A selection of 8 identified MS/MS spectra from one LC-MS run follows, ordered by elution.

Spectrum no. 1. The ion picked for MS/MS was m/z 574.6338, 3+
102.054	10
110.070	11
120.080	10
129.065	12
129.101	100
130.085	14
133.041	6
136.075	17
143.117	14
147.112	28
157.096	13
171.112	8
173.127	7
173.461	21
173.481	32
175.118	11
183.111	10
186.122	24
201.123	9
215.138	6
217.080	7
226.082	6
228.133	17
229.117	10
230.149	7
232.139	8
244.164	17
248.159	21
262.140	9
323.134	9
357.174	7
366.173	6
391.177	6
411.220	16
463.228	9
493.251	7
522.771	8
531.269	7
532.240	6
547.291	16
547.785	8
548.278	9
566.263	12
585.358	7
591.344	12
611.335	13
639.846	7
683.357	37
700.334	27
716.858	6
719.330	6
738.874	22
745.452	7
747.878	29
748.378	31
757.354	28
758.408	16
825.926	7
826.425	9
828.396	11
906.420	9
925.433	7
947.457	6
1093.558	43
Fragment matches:
y1	147.112
y2	248.159
y3	411.220
y5	611.335
y6	758.408
y9	1093.558
y9(2+)	547.291
y11(2+)	639.846
y12(2+)	683.357
y13(2+)	747.878
y15(2+)	825.926
b2	129.065
b3	228.133
b4	357.174
y1-H2O	129.101
y1-NH3	130.085
y2-H2O	230.149
y13-H2O(2+)	738.874
b10-NH3	947.457
Imm-E	102.054
Imm-H	110.070
Imm-F	120.080
Imm-Y	136.075
y13(2+) 13C	748.378
y15(2+) 13C	826.425
Best candidate: AGVESGKPTHFTVYTK
Match probability: 0.99
PTMs: none; Chemical formula: C78H120N20O24; Share of listed intensity explained: 54%

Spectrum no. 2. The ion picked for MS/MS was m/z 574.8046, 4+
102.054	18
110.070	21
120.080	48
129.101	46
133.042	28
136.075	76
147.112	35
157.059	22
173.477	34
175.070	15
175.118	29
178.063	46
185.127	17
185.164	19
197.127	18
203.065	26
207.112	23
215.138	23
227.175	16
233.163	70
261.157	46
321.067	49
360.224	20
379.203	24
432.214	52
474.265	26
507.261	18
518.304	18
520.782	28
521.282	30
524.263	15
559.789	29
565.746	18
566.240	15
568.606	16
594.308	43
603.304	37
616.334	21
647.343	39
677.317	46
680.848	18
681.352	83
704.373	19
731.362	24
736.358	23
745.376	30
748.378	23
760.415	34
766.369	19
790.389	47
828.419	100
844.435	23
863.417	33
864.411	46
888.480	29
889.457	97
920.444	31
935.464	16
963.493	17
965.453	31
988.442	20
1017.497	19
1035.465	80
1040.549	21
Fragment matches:
y1	175.118
y4	518.304
y5	647.343
y6	760.415
y7	888.480
y9(2+)	559.789
y10(2+)	616.334
y11(2+)	680.848
y12(2+)	745.376
y12-H2O(2+)	736.358
y14-H2O(2+)	828.419
b2-H2O(2+)	120.080
b9-H2O(2+)	524.263
Imm-E	102.054
Imm-H	110.070
Best candidate: QKHTQALEELTEQLEQSKR
Match probability: 0.90
PTMs: none; Chemical formula: C96H162N30O35; Share of listed intensity explained: 22%

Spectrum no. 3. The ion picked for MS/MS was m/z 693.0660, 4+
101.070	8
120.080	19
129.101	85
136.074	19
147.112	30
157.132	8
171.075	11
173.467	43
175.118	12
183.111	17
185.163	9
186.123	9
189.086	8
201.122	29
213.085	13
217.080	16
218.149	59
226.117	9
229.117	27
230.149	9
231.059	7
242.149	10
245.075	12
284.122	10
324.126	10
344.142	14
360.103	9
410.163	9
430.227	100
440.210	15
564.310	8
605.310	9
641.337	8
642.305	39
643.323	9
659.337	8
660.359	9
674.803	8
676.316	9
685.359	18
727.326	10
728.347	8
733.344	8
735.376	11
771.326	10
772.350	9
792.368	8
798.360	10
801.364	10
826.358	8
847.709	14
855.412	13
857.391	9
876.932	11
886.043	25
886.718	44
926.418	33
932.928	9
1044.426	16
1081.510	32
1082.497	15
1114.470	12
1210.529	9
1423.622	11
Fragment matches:
y1	147.112
y2	218.149
y4	430.227
y6	642.305
y8	855.412
y10	1081.510
y11(2+)	605.310
y16(2+)	926.418
y22(3+)	847.709
y23(3+)	886.043
b2	229.117
b3	344.142
y1-H2O	129.101
a2	201.122
int. PDA	284.122
int. DDE	360.103
int. PENV	440.210
int. PEDWDK	771.326
Best candidate: IDDETDTKPEDWDKPENVPDPDAK
Match probability: 0.90
PTMs: none; Chemical formula: C118H177N29O48; Share of listed intensity explained: 50%

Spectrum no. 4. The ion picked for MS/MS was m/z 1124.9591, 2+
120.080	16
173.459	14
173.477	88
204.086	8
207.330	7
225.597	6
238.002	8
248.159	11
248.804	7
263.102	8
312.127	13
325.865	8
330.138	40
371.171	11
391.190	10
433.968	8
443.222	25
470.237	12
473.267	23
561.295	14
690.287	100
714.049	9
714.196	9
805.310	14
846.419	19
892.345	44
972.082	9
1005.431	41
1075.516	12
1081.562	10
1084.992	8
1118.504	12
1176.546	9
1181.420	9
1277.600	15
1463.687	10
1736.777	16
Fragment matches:
y2	248.159
y6	690.287
y7	805.310
y8	892.345
y9	1005.431
y10	1118.504
Imm-F	120.080
Best candidate: GYFDEEM(+15.99)NEILSDPDDDTK
Match probability: 0.90
PTMs: oxidation on M7; Chemical formula: C94H137N21O41S; Share of listed intensity explained: 35%

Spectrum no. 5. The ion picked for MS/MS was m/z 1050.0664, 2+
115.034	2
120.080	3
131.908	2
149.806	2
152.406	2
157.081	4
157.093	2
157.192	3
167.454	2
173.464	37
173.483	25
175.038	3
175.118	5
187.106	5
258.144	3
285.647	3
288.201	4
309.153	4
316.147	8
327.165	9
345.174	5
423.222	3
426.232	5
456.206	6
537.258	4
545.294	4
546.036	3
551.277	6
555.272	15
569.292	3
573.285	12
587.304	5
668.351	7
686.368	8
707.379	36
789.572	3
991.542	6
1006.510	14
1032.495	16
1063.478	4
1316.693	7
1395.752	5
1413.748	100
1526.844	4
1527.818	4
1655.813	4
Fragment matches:
y1	175.118
y2	288.201
y9	991.542
y12	1316.693
y13	1413.748
y13(2+)	707.379
y14	1526.844
b3	258.144
b4	345.174
b6	573.285
b7	686.368
y13-H2O	1395.752
b4-H2O	327.165
b5-H2O	426.232
b6-H2O	555.272
b7-H2O	668.351
a6	545.294
int. VS	187.106
int. SVE	316.147
int. PPLD	423.222
Best candidate: TGVSVEIPPLDSSSETVILR
Match probability: 0.90
PTMs: none; Chemical formula: C91H155N23O33; Share of listed intensity explained: 60%

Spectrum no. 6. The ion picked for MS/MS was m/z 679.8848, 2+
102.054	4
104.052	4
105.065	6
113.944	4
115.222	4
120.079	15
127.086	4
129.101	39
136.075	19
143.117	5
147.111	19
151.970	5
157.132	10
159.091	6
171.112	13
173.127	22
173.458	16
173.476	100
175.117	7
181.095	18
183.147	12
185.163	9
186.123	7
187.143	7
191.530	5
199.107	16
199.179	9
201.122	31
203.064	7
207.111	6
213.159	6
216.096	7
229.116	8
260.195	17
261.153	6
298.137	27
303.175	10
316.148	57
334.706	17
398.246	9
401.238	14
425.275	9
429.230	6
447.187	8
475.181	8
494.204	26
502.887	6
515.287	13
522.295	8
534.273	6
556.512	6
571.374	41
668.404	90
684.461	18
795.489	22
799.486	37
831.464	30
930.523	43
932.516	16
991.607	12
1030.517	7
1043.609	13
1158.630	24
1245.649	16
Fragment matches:
y1	147.111
y2	260.195
y5	571.374
y6	684.461
y7	799.486
y8	930.523
y9	1043.609
y10	1158.630
b2	201.122
b3	316.148
b4	429.230
y1-H2O	129.101
b3-H2O	298.137
a2	173.127
a4	401.238
int. LPTI	425.275
int. SDLM	447.187
int. DLMD	475.181
Imm-M	104.052
Best candidate: LSDLMDLPTIIK
Match probability: 0.99
PTMs: none; Chemical formula: C61H107N13O19S; Share of listed intensity explained: 41%

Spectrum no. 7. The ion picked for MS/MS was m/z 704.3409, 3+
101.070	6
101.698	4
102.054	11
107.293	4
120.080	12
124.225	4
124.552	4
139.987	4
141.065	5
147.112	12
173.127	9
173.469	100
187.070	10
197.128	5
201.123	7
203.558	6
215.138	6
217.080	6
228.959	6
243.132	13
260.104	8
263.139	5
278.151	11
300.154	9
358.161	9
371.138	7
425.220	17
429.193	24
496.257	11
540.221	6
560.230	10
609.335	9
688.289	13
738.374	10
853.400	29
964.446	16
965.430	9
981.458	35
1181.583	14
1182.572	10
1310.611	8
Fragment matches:
y1	147.112
y2	278.151
y3	425.220
y4	496.257
y5	609.335
y6	738.374
y7	853.400
y8	981.458
y10	1181.583
y11	1310.611
b2	187.070
b3	300.154
b4	429.193
b5	560.230
b6	688.289
y8-NH3	964.446
int. SL-CO	173.127
int. SL	201.123
int. LE-CO	215.138
int. ES	217.080
int. LE	243.132
int. MQ	260.104
Imm-Q	101.070
Imm-E	102.054
Imm-F	120.080
Best candidate: ADLEMQIESLQDELAFMK
Match probability: 0.99
PTMs: none; Chemical formula: C91H147N21O32S2; Share of listed intensity explained: 63%

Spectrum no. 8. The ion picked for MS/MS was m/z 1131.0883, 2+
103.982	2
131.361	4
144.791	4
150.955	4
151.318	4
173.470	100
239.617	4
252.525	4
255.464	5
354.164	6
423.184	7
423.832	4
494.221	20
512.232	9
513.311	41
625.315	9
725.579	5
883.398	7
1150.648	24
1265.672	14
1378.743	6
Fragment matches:
y5	513.311
y11	1150.648
y12	1265.672
b3	354.164
b5	512.232
b6	625.315
b8	883.398
b4-H2O	423.184
b5-H2O	494.221
Best candidate: (-17.03)-QLESALEEIDPENALLPAGLR
Match probability: 0.90
PTMs: cyclisation to pyroglutamate on the N-terminus; Chemical formula: C99H161N25O35; Share of listed intensity explained: 48%

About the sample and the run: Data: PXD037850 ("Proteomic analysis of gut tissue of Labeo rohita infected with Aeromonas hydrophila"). Derived from Labeo rohita. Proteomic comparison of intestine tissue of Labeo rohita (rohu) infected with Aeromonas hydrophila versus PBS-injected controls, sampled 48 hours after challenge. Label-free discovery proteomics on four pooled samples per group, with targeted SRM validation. Conditions of this sample: material: intestine tissue; treatment: vehicle (PBS injection); time: 48 hours post infection. The protease here was trypsin. The spectra come from Orbitrap Fusion, and fragmentation was by HCD.